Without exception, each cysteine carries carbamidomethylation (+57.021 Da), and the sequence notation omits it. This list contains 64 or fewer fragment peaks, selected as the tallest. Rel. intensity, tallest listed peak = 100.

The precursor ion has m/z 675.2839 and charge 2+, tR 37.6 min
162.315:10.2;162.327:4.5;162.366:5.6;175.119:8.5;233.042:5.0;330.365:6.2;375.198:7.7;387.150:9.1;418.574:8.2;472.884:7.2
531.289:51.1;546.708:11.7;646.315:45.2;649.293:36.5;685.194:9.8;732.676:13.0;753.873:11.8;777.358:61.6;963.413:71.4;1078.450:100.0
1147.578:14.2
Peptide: DGVDGEMN[Deamidated]GVAER
Match probability: 0.99
Molecular formula: C52H84N16O24S
Cleavages seen: 7 of 12
From protein: Spectrin beta chain (LOC113055388, A0A6P6L1Q3)
Residues: 2133-2145
Measured neutral mass: 1348.553 Da
Order taken from the database: D1-V3, G5-E6, G9-V10, A11-E12
Marked peaks:
- 175.119: y1
- 375.198: y3
- 387.150: b4
- 531.289: y5
- 646.315: y6
- 777.358: y7
- 963.413: y9
- 1078.450: y10

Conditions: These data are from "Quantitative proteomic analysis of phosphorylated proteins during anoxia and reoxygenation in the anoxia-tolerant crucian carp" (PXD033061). Species sampled: Carassius carassius. Sample conditions: material: brain; extract: phosphopeptides (TiO2 enrichment). Proteins were digested with trypsin. Source instrument: Q Exactive.